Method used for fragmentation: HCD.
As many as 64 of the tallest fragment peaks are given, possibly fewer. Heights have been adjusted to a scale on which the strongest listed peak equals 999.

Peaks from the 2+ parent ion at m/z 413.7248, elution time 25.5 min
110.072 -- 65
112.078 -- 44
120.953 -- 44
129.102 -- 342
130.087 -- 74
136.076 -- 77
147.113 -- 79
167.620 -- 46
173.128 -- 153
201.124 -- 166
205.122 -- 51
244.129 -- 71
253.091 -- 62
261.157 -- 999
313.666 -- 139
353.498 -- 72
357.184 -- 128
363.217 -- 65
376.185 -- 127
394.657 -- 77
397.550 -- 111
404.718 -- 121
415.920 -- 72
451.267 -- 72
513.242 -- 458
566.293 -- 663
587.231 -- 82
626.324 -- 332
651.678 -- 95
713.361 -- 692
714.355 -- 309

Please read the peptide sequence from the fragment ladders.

The 2+ precursor ion, m/z 413.7248, has neutral mass 825.435 Da.

Series: y; read from: C-terminus; start: water plus a proton (19.018):
y1 147.113: +128.095 = K
y2 261.157: +114.044 = N
y3 376.185: +115.028 = D
y4 513.242: +137.057 = H
y5 626.324: +113.082 = L/I
y6 713.361: +87.037 = S
The whole peptide (MH+) lies 113.08 above the last y ion, matching L/I

b series, reading in from the N-terminus, initial value a proton (1.007):
b2 201.124: +200.117 = maybe L/I + S, or T + V; order not shown
b4 451.267: +250.143 = maybe H + L/I; order not shown
b5 566.293: +115.026 = D
Delta (MH+ - H2O - last b): 242.14 = maybe E + L/I, or K + N; order not shown

The matched peptide is LSLHDNK, calculated mass 825.434 Da. The masses do not tell L from I, so that choice is not read from the ladders.

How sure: confident
Peaks accounted for: 261.157 y2, 713.361 y6, 566.293 b5, 513.242 y4, 129.102 y1-H2O, 626.324 y5, 201.124 b2, 173.128 a2, 313.666 y5^2, 357.184 y6^2, 376.185 y3, 404.718 p-H2O^2, 147.113 y1, 130.087 y1-NH3, 451.267 b4, 244.129 y2-NH3, 110.072 immonium H